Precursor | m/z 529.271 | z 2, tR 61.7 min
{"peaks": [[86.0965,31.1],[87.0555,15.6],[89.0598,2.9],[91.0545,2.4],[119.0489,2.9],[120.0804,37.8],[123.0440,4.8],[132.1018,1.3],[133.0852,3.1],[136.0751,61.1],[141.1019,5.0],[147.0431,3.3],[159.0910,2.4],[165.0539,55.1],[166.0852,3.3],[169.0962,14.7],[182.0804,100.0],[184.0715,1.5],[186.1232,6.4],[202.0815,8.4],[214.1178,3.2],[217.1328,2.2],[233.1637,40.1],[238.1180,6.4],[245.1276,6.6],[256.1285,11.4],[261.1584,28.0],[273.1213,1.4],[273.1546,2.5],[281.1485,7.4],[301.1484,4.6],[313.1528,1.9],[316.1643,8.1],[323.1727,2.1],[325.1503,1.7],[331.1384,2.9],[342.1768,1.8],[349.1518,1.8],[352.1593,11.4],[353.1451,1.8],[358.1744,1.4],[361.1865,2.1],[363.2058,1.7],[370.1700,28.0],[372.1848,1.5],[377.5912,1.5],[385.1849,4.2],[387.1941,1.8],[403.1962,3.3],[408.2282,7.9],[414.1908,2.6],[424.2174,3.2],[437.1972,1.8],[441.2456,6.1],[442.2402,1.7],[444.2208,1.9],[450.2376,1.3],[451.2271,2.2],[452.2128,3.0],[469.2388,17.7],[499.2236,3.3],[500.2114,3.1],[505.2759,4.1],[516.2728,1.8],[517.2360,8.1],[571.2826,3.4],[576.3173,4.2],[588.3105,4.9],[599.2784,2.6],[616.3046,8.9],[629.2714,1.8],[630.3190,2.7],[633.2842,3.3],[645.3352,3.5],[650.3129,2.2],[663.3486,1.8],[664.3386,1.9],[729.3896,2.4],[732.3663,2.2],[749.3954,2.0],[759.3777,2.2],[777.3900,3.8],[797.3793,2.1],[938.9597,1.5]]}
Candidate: FIFPASNVY - 99%
Modified residues: none; Chemical formula: C53H72N10O13; Share of listed intensity explained: 71%; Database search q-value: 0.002; Protein: Ubiquitin carboxyl-terminal hydrolase 9X (USP9X, Q93008); Taxon: Homo sapiens
Identified fragments: 182.08 [y1]; 136.08 [imm. Y]; 233.16 [a2]; 120.08 [imm. F]; 86.10 [imm. L/I]; 261.16 [b2]; 370.17 [internal-PASN]; 469.24 [internal-PASNV]; 87.06 [imm. N]; 169.10 [internal-PA]; 256.13 [internal-PAS]; 202.08 [internal-SN]; 316.16 [internal-FPA]; 408.23 [b3]; 281.15 [y2]; 245.13 [internal-FP]; 238.12 [internal-PAS-H2O]; 186.12 [internal-NV-CO]; 141.10 [internal-PA-CO]; 301.15 [internal-SNV]; 576.32 [b5]; 505.28 [b4]; 777.39 [b7]; 645.34 [b6-H2O]; 403.20 [internal-FPAS]; 633.28 [y6-NH3]; 214.12 [internal-NV]; 650.31 [y6]; 759.38 [b7-H2O]; 217.13 [internal-FP-CO]; 797.38 [y7]; 749.40 [a7]; 663.35 [b6]; 184.07 [internal-SN-H2O]; 372.18 [internal-ASNV]

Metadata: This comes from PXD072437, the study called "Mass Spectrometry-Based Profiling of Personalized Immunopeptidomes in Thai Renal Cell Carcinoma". Sample species: Homo sapiens. Recorded for this sample: material: kidney tumour tissue; clinical group: renal cell carcinoma; extract: HLA class I immunopeptides (W6/32 immunoprecipitation); fraction: 7. No protease step here; the peptides were measured undigested. The data come from Q Exactive HF.